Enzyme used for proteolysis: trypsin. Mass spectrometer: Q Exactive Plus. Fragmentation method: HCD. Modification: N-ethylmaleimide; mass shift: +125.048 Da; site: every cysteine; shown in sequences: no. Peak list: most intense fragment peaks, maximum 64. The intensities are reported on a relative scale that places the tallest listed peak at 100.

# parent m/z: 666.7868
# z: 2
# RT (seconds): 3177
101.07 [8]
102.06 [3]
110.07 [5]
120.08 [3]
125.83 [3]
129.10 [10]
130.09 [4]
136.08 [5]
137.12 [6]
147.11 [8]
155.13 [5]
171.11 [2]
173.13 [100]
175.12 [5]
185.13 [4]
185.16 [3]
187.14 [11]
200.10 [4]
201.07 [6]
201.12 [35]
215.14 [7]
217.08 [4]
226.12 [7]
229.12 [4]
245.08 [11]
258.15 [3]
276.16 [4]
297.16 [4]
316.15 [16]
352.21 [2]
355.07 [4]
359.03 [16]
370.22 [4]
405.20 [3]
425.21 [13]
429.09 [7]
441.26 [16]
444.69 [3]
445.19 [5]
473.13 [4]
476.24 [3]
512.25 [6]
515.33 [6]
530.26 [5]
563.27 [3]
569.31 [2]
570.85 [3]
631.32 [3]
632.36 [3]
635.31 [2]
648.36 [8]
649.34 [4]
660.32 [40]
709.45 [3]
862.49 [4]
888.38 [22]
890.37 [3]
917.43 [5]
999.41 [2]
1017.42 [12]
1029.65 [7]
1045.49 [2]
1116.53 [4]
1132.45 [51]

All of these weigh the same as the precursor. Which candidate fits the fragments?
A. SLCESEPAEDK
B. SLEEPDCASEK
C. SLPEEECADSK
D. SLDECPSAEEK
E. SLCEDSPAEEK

D: SLDECPSAEEK. The number of matched b and y ions is 3 for A, 4 for B, 3 for C, 13 for D and 7 for E.

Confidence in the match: secure, 99%
Explained peaks: 173.13 = a2, 1132.45 = y9, 660.32 = y6, 201.12 = b2, 888.38 = y7, 316.15 = b3, 1017.42 = y8, 245.08 = int(DE), 129.10 = y1-H2O, 147.11 = y1, 445.19 = b4, 217.08 = int(DE-CO), 229.12 = int(LD), 130.09 = y1-NH3, 473.13 = int(DEC), 276.16 = y2, 258.15 = y2-H2O, 102.06 = imm(E), 444.69 = y7++, 563.27 = y5, 405.20 = y3, 476.24 = y4, 999.41 = y8-H2O